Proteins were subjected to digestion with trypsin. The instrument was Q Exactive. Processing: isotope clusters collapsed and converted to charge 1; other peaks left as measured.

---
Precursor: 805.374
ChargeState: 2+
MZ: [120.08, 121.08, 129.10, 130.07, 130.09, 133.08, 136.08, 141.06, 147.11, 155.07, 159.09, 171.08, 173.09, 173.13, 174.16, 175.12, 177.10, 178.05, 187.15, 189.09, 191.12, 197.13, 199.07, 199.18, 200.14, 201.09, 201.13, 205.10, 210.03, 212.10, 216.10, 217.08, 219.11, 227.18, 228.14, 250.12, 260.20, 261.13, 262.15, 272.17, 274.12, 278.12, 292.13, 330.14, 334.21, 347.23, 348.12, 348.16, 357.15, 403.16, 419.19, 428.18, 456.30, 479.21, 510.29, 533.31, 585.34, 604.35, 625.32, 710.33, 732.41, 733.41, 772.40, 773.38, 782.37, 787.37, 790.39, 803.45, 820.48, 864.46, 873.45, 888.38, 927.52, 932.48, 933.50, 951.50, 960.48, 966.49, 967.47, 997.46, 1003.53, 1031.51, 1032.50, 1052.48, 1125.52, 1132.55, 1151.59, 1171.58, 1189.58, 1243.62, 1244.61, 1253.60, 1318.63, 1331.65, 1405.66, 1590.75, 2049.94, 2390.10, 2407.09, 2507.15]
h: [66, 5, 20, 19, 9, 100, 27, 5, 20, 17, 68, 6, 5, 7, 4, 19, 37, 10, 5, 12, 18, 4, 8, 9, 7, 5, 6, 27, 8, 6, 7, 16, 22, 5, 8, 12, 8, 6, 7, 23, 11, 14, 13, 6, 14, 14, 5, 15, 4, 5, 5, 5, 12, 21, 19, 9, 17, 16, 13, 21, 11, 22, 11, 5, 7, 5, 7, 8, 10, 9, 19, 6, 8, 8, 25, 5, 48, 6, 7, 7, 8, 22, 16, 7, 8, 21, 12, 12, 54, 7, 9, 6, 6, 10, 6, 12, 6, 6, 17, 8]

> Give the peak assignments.
mz,ion
120.08,immonium F
129.10,y1-H2O
130.09,y1-NH3
136.08,immonium Y
147.11,y1
177.10,a2
205.10,b2
260.20,y2
274.12,b3-H2O
292.13,b3
347.23,y3
403.16,b4-H2O
510.29,y4
625.32,y5
772.40,y6
873.45,y7
960.48,y8
1031.51,y9
1132.55,y10
1171.58,y11-H2O
1189.58,y11
1318.63,y12
1405.66,y13

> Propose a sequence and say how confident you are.
- GFSEGTASTFDYSLK (almost certain)

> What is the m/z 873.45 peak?
At m/z 873.45 the ion is y7, which denotes the last 7 residues (TFDYSLK), charge 1+.